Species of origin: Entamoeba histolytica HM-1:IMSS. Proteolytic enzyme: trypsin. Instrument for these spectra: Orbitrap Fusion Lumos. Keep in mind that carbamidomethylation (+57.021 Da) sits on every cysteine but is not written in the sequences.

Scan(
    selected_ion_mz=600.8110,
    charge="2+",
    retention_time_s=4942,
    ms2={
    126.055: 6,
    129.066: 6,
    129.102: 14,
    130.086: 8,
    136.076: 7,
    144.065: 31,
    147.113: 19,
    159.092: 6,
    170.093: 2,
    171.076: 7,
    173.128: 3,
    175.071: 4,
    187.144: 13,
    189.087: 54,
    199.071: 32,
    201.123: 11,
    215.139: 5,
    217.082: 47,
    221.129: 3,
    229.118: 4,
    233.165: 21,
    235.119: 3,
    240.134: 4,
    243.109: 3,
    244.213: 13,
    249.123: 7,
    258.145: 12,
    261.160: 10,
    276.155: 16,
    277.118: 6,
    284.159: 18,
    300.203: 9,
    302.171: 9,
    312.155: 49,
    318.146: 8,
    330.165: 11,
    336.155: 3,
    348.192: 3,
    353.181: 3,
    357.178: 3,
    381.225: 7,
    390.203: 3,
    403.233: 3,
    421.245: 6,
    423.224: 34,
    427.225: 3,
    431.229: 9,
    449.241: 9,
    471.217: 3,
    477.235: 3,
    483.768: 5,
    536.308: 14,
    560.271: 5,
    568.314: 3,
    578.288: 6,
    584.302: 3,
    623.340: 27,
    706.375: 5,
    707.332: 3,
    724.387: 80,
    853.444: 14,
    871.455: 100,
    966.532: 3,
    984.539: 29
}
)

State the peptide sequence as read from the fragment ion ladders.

Charge 2+ and m/z 600.8110 put the neutral mass of the precursor at 1199.607 Da.

y series (read from the C-terminus; start 19.018, water plus a proton):
y1 147.113: +128.095 = K
y2 276.155: +129.042 = E
y3 423.224: +147.069 = F
y4 536.308: +113.084 = L/I
y5 623.340: +87.032 = S
y6 724.387: +101.047 = T
y7 871.455: +147.068 = F
y8 984.539: +113.084 = L/I
Intact peptide (MH+) less the final y ion: 216.08 = a gap consistent with D + T, or E + S

b series | from N-terminus | start H+ (1.007):
b2 217.082: +216.075 = a gap consistent with D + T, or E + S
b3 330.165: +113.083 = L/I
b4 477.235: +147.070 = F
b5 578.288: +101.053 = T

So far the sequence reads [216.075 Da]LFTSLFEK, with masses in place of the unread parts. Leu and Ile weigh the same, so both are written L.

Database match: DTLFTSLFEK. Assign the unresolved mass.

The gap of 216.075 is DT, calculated 216.075.
Total: 1199.607 Da calculated, 1199.607 Da from the precursor.

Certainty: near certain
Peak assignments:
ion	m/z
y1	147.113
y2	276.155
y3	423.224
y4	536.308
y5	623.340
y6	724.387
y7	871.455
y8	984.539
b2	217.082
b3	330.165
b4	477.235
b5	578.288
y1-H2O	129.102
y1-NH3	130.086
y2-H2O	258.145
y6-H2O	706.375
y7-H2O	853.444
y7-H2O++	427.225
y8-H2O	966.532
y8-H2O++	483.768
b2-H2O	199.071
b3-H2O	312.155
b5-H2O	560.271
a2	189.087
a3	302.171
a4	449.241
int SL-CO	173.128
int TL-CO	187.144
int SL	201.123
int TL	215.139
int FT-CO	221.129
int LF-CO	233.165
int FT	249.123
int LF	261.160
int FE	277.118
int FTS-H2O	318.146
int FTS	336.155
int SLF	348.192
int LFE	390.203